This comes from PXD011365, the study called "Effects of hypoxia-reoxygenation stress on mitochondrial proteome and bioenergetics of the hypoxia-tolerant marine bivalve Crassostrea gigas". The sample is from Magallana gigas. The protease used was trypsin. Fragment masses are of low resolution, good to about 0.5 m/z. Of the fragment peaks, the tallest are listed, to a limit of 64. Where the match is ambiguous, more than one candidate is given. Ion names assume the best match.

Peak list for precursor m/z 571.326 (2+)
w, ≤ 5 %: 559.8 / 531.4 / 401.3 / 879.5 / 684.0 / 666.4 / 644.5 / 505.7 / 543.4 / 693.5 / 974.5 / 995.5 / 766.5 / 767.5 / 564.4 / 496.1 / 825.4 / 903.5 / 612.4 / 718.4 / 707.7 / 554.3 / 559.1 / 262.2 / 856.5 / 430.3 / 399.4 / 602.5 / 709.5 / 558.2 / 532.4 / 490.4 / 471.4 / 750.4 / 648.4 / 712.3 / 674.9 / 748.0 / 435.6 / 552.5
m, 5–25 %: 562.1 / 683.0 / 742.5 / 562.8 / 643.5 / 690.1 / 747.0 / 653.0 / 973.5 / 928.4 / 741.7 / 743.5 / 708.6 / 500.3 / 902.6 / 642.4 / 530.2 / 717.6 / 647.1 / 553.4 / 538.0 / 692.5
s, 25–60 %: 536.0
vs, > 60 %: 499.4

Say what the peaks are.
y3: 401.3
y4: 530.2
y5: 643.5
y6: 742.5
y7: 902.6
y8: 973.5
y9^2: 536.0
b5: 499.4
b6: 612.4
parent-18^2: 562.1
b5 13C: 500.3
y5 13C: 644.5
y6 13C: 743.5
y7 13C: 903.5
y8 13C: 974.5

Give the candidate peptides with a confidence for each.
APAC(cam)VLELLR
Confidence: very strong, 99%
Competing matches: n/a